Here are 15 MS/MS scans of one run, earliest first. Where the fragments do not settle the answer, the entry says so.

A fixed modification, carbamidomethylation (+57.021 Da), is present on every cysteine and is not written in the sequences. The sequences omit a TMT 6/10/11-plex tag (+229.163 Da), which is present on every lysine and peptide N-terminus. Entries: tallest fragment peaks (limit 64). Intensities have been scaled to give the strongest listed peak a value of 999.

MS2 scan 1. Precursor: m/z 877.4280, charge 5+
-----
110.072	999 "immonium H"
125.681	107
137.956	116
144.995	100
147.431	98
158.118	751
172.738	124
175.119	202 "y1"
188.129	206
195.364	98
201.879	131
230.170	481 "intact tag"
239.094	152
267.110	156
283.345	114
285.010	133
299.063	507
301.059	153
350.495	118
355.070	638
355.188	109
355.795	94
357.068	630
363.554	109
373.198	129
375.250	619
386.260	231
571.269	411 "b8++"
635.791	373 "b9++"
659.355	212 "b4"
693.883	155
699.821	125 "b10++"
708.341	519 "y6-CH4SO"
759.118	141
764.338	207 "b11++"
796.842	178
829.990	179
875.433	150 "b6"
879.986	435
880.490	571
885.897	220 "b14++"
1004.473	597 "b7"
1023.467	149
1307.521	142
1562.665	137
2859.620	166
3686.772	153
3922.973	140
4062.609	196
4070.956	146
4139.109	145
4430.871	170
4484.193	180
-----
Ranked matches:
1. TEQASEEHEQETAAPEHEGTHPKPVLTADM[Oxidation]PHSER as its M+3 isotope (prob. 70%)
2. something unlisted (prob. 30%)

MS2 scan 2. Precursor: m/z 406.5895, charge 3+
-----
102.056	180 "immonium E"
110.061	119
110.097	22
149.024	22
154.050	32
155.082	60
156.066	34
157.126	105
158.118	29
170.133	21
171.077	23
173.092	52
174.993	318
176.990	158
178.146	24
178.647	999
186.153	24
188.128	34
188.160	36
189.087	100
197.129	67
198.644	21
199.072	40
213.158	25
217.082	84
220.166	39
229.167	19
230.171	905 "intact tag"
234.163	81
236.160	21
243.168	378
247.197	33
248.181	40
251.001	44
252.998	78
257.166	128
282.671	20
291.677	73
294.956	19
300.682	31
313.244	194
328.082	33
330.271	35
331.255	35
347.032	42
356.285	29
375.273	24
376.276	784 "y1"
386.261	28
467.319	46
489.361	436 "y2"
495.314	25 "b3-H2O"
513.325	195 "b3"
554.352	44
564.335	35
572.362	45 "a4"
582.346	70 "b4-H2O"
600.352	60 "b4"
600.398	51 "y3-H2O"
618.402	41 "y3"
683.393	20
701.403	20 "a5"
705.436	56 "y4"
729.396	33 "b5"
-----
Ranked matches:
1. S[Dehydrated]TISEIK (prob. 50%)
2. ST[Dehydrated]ISEIK (prob. 30%)
3. something unlisted (prob. 20%)

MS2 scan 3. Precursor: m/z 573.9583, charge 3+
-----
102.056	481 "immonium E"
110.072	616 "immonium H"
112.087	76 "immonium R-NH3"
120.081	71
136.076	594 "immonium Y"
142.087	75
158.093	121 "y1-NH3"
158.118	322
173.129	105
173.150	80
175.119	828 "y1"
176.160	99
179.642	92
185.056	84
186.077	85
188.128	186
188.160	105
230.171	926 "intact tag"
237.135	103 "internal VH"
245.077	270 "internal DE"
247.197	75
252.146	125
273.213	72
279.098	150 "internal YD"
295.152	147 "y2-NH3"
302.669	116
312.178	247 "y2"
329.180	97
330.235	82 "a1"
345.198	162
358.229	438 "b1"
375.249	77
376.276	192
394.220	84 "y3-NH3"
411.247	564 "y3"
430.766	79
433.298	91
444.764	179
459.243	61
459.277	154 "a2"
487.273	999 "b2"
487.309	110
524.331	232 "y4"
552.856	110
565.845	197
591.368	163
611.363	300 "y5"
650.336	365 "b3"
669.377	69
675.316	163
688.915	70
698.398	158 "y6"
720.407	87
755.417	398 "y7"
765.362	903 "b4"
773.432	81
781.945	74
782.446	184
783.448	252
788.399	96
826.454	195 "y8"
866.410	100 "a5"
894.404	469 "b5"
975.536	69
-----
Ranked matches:
1. QEYDEAGSSIVHR (prob. 75%)
2. something unlisted (prob. 25%)

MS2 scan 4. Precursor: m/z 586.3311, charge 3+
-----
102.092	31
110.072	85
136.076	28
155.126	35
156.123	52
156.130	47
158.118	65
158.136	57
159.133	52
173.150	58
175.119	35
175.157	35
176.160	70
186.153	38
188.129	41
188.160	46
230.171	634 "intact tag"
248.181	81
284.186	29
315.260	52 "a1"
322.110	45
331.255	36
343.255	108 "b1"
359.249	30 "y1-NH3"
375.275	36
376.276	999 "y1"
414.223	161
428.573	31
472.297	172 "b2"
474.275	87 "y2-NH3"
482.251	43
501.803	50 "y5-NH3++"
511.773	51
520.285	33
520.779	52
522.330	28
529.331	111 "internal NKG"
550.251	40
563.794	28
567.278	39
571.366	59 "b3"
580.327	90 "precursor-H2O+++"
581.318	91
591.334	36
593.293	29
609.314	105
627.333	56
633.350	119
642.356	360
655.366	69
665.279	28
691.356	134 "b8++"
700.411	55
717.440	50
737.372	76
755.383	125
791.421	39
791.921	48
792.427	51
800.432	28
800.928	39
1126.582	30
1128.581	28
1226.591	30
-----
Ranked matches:
1. LEVENKGDK, carrying a calcium ion in place of two protons (+37.947 Da) at an undetermined site (prob. 90%)

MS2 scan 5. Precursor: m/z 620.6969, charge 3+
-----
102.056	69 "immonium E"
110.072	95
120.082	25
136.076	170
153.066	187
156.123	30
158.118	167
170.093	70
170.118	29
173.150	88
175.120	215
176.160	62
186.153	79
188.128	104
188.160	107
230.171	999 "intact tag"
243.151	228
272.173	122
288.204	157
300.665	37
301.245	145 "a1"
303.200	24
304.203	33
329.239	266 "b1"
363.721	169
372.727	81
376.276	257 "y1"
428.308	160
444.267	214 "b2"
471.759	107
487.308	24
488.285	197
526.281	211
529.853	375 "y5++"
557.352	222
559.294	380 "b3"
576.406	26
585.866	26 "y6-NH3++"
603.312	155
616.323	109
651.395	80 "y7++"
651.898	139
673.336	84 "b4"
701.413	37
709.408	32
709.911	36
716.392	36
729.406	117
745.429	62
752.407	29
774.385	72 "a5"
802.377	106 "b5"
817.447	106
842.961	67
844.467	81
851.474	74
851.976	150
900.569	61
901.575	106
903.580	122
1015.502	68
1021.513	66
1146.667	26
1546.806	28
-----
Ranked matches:
1. VDDNEET[Dehydrated]IKK (prob. 65%)
2. VDDNEE[Dehydrated]TIKK (prob. 25%)

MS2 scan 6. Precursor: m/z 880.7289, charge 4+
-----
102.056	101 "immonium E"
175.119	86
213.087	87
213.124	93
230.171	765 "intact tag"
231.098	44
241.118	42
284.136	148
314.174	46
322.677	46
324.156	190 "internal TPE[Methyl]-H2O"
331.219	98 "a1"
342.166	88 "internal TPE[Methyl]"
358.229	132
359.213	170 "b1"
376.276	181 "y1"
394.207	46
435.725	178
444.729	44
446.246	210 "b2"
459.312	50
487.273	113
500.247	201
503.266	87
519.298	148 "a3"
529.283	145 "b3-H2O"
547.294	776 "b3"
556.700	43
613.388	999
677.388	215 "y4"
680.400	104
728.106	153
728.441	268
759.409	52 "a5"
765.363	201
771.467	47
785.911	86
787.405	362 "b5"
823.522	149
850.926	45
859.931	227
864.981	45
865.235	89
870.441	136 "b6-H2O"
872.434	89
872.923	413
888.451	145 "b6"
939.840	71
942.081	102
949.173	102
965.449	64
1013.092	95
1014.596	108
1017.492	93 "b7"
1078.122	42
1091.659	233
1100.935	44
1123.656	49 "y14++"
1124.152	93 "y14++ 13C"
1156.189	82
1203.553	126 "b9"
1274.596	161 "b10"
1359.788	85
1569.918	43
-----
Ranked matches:
1. ESTPE[Methyl]TEEGAPTTSEEKKPIP[Oxidation]GMK (prob. 20%)
2. ESTPE[Methyl]TEEGAPTTSEEKKPIPGM[Oxidation]K (prob. 20%)
3. something unlisted (prob. 60%)

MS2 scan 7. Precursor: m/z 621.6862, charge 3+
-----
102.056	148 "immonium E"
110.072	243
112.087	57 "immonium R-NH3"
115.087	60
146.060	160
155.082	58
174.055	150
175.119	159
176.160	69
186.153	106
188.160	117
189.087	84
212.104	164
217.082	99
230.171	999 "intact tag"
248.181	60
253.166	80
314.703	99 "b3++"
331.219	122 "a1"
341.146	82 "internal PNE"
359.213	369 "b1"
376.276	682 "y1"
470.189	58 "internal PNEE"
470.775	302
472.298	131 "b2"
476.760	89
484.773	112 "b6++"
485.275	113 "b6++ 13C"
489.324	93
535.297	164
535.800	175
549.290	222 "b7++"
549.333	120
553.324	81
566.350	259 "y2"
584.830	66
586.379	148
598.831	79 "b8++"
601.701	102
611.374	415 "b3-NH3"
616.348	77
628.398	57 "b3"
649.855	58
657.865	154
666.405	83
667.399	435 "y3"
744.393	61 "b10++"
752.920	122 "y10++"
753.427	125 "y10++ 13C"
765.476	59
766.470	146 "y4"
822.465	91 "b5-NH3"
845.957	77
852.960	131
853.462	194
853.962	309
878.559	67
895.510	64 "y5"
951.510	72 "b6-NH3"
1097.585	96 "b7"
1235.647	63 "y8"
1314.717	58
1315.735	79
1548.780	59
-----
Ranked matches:
1. ELRPNEEVTW[Trp->Kynurenin]K (prob. 90%)

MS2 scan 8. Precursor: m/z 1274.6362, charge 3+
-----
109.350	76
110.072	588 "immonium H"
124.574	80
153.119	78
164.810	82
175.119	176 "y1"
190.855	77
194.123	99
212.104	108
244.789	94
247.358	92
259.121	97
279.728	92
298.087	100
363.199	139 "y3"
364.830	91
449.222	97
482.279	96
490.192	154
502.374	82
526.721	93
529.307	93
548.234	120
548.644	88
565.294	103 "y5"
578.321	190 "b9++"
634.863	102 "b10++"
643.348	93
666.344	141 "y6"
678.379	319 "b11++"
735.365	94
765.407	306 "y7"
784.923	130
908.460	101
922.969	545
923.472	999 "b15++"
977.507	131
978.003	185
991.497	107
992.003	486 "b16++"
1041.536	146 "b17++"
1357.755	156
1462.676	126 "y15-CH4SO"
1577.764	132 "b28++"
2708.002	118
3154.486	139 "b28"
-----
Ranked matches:
1. TERPVNSAALSPN[Deamidated]YDHVVLGGGQEAM[Oxidation]DVTTTSTR as its M+2 isotope (prob. 50%)
2. TERPVNSAALSPNYDHVVLGGGQEAM[Oxidation]DVTTTSTR as its M+3 isotope (prob. 35%)
3. something unlisted (prob. 15%)

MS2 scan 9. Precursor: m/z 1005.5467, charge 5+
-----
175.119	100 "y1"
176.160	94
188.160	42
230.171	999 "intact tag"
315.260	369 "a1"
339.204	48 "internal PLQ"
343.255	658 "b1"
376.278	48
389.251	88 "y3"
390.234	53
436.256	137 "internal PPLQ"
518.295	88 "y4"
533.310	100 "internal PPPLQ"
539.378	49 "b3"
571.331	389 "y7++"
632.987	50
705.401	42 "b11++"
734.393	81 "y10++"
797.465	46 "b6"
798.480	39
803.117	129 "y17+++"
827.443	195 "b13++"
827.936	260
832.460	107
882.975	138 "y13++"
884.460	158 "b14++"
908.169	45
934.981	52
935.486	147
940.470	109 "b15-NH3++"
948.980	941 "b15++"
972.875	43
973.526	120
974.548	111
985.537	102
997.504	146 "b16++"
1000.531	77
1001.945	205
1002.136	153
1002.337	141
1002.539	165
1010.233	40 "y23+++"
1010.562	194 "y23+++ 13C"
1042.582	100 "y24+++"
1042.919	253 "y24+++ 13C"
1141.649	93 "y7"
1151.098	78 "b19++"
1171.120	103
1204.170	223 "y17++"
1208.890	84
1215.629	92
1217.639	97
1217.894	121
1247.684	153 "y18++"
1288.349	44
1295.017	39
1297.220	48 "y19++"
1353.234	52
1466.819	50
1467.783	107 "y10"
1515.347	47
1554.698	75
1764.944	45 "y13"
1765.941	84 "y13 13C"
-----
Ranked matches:
1. LPVNSGVEVEREDNEPPPLQVSPTSKPTVPNDKHEEITR as its M+2 isotope (prob. 80%)
2. LPVNSGVEVEREDNEPPPLQ[Deamidated]VSPTSKPTVPNDKHEEITR as its M+1 isotope (prob. 5%)

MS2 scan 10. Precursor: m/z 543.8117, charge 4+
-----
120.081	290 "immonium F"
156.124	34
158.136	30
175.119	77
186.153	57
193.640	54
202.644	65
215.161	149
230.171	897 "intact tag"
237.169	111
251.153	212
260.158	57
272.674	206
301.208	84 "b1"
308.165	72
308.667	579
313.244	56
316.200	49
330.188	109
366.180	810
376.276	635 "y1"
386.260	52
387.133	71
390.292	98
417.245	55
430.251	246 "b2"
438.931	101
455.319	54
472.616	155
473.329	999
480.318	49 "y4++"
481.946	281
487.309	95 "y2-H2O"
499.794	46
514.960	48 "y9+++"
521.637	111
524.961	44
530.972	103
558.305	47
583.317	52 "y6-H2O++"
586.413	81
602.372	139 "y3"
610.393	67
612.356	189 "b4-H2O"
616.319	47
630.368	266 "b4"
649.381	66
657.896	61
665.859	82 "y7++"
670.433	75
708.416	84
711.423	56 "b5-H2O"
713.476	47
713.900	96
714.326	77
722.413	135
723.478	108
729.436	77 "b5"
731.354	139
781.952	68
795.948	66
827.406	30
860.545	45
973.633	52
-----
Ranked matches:
1. AELSVIFADKPEK with a calcium ion in place of two protons (+37.947 Da) (unlocalised) (prob. 90%)

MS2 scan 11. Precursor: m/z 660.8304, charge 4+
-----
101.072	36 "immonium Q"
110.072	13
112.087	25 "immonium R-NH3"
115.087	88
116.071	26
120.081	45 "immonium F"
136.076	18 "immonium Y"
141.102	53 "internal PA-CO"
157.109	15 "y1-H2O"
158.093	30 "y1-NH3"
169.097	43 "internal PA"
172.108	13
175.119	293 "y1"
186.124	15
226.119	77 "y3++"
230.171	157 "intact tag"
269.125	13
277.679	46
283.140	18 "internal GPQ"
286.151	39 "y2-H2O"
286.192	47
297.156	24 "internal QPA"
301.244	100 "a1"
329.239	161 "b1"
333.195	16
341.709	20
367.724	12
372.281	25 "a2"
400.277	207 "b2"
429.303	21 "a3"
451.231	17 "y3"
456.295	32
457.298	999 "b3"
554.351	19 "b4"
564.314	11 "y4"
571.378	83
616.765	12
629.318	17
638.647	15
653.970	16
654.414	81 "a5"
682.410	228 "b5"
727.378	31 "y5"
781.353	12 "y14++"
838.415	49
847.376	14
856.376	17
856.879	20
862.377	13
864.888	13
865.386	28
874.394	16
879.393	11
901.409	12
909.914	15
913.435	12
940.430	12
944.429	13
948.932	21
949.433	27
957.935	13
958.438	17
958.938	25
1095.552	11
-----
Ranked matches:
1. VAGPQPAQTGAPQGSLGEYLFER with a calcium ion in place of two protons (+37.947 Da) (unlocalised) (prob. 40%)
2. something unlisted (prob. 60%)

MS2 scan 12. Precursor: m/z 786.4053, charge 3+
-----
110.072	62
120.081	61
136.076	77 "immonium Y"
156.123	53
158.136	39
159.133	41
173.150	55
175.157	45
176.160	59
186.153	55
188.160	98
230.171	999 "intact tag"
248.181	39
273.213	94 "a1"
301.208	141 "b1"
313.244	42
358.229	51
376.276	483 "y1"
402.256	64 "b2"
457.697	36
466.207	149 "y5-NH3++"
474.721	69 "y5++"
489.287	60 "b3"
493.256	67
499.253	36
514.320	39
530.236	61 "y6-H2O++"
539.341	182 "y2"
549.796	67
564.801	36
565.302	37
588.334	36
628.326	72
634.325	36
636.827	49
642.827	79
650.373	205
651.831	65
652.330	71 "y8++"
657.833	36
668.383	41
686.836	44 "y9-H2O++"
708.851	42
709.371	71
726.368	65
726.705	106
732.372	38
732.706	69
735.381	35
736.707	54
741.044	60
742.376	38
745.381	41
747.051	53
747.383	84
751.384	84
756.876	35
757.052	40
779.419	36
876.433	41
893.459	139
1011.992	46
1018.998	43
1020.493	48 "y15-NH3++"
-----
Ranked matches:
1. ATSYTITSLIENQEYK with a calcium ion in place of two protons (+37.947 Da) (unlocalised) (prob. 40%)
2. something unlisted (prob. 60%)

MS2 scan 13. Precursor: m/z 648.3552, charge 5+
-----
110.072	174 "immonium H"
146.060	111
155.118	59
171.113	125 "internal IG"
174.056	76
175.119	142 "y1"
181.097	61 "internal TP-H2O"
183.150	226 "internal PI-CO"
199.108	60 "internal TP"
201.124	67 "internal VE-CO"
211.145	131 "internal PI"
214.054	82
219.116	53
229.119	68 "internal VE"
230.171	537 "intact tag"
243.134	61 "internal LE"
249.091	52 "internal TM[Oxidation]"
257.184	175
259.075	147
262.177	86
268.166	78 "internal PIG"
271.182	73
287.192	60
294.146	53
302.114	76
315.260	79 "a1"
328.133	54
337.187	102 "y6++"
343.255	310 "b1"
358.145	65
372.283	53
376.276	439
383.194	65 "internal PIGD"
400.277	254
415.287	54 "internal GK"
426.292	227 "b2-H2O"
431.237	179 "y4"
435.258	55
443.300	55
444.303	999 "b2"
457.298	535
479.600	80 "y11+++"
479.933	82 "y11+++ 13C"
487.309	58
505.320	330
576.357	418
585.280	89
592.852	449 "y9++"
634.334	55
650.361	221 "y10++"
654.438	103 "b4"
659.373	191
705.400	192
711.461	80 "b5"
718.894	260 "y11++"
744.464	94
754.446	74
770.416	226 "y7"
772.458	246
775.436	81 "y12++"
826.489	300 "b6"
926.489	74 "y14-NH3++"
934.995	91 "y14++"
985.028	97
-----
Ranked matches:
1. LTPIGDPTM[Oxidation]VVEW[Trp->Kynurenin]LHDGKPLEAANR (prob. 80%)
2. LTPIGDP[Oxidation]TMVVEW[Trp->Kynurenin]LHDGKPLEAANR (prob. 10%)
3. something unlisted (prob. 10%)

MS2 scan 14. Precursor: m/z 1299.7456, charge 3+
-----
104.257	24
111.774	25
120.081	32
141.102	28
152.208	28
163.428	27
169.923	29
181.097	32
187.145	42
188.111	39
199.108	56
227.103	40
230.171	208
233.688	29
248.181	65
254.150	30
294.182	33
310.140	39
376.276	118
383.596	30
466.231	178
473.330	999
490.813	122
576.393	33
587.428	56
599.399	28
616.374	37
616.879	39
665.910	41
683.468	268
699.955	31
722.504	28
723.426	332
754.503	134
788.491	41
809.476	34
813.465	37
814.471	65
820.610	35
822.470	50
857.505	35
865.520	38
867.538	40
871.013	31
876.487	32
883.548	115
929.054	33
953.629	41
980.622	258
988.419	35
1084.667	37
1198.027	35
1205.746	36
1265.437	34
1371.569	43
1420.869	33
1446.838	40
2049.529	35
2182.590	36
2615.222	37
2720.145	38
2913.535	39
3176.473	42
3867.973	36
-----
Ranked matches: none found

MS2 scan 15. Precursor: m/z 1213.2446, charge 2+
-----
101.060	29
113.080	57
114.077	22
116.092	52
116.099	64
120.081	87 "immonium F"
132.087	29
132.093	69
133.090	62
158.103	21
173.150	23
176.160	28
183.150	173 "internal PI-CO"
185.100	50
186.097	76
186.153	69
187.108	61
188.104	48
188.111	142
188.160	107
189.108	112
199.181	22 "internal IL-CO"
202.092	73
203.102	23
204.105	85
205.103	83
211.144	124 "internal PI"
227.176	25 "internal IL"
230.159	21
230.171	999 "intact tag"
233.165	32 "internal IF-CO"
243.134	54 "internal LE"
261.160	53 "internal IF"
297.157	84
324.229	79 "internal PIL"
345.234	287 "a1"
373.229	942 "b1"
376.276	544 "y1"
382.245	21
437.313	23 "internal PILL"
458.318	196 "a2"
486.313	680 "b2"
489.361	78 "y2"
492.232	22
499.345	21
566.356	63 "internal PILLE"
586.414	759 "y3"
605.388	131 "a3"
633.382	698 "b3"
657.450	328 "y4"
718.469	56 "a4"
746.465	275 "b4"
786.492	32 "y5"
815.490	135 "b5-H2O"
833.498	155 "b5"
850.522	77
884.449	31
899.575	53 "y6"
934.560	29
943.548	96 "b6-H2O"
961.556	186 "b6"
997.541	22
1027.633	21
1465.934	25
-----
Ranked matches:
1. E[Methyl]IFLSQPILLELEAPLK (prob. 90%)

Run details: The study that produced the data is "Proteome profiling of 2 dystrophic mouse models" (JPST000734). The sample derives from Mus musculus. Conditions of this sample: strain: C57BL/6 background; material: tibialis anterior muscle; health: mixed: healthy and Duchenne muscular dystrophy models; time: 80 weeks of age; multiplexed genotypes: wild type, mdx, mdx52 (3 mice each); fraction: IEF fraction 61. The enzyme used for digestion was trypsin. Instrument used: Q Exactive. Fragmentation used: HCD.